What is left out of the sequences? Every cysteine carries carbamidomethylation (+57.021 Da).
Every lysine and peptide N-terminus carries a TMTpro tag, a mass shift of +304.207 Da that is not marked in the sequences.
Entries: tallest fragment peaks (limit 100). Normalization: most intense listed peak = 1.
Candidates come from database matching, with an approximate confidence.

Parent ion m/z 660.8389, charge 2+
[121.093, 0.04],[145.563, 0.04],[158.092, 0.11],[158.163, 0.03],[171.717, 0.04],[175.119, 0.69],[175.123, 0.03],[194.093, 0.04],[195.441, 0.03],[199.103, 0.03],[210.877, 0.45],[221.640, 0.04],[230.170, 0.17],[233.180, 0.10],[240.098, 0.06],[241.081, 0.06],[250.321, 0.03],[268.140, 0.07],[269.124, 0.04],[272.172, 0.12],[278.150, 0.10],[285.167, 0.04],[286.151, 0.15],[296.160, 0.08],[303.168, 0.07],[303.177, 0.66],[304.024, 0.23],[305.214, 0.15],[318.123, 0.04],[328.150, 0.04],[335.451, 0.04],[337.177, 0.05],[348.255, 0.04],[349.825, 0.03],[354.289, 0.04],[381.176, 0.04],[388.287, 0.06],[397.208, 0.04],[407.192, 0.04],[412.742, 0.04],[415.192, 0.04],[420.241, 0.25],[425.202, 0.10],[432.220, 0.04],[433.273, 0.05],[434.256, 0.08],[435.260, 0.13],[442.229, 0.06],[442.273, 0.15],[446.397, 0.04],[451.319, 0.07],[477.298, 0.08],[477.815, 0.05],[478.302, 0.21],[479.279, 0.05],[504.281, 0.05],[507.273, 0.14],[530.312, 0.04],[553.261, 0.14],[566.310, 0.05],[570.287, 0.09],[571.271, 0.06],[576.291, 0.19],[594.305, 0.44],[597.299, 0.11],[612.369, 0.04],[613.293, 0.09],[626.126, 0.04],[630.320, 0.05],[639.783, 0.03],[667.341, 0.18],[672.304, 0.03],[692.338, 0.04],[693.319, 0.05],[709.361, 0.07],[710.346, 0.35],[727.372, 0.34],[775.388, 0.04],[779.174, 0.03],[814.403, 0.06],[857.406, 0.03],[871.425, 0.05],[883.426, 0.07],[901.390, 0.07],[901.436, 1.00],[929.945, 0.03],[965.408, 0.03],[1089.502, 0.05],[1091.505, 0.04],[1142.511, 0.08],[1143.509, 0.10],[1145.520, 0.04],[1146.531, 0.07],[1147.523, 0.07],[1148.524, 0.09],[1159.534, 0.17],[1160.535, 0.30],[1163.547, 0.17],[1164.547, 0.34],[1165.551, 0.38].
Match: DSSPPTEQR
Assignment confidence: 0.99
Mods: only the fixed ones
Calculated monoisotopic mass: 1319.6642 Da
Intensity explained: 48%
Bond coverage: 7 of 8
From protein: ADP-sugar pyrophosphatase (Nudt5, Q6AY63)
Organism: Rattus norvegicus
Order taken from the database: P5-T6
Marked peaks:
y1-NH3 158.092
y1 175.119
int(PPT-H2O) 278.150
y2-H2O 285.167
y2-NH3 286.151
int(PPT) 296.160
y2 303.177
cleaved tag 305.214
int(PTE) 328.150
y3-NH3 415.192
b1 420.241
int(PPTE) 425.202
y3 432.220
a2 479.279
b2 507.273
int(PPTEQ) 553.261
a3 566.310
b3-H2O 576.291
b3 594.305
y5-NH3 613.293
y5 630.320
y6-H2O 709.361
y6-NH3 710.346
y6 727.372
y7 814.403
y8-H2O 883.426
y8 901.436

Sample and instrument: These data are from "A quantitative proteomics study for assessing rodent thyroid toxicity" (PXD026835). This one is from Rattus norvegicus. Sample conditions: strain: Wistar (RjHan:WI), male; material: liver; fraction: 2. Protease: trypsin. The measurements used Q Exactive HF as the mass spectrometer and HCD for fragmentation.